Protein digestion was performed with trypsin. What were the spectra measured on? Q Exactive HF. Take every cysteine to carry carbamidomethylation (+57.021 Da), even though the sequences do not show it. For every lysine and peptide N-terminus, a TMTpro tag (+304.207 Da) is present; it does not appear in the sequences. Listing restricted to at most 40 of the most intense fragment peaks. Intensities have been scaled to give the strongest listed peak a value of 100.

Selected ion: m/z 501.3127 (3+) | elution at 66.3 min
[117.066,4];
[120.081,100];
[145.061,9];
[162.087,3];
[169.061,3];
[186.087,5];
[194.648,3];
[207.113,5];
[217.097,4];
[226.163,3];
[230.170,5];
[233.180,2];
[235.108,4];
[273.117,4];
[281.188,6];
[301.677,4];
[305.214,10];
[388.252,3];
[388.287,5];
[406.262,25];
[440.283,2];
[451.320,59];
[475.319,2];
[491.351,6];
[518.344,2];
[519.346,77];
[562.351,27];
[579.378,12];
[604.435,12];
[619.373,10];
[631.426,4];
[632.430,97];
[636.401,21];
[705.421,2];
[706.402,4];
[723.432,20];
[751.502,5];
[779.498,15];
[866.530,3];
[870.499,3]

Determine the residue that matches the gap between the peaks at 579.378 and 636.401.
The distance between the peaks is 57.023, which fits the residue mass of glycine (G), 57.021.

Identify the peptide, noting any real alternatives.
TLLFSGQK (secure, 99%)

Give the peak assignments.
117.066 -> internal-SG-CO; 120.081 -> F immonium; 145.061 -> internal-SG; 186.087 -> internal-GQ; 207.113 -> internal-FS-CO; 217.097 -> internal-FS-H2O; 226.163 -> y1^2+; 235.108 -> internal-FS; 273.117 -> internal-SGQ; 305.214 -> cleaved tag; 406.262 -> b1; 451.320 -> y1; 491.351 -> a2; 519.346 -> b2; 562.351 -> y2-NH3; 579.378 -> y2; 604.435 -> a3; 619.373 -> y3-NH3; 632.430 -> b3; 636.401 -> y3; 705.421 -> y4-H2O; 706.402 -> y4-NH3; 723.432 -> y4; 751.502 -> a4; 779.498 -> b4; 866.530 -> b5; 870.499 -> y5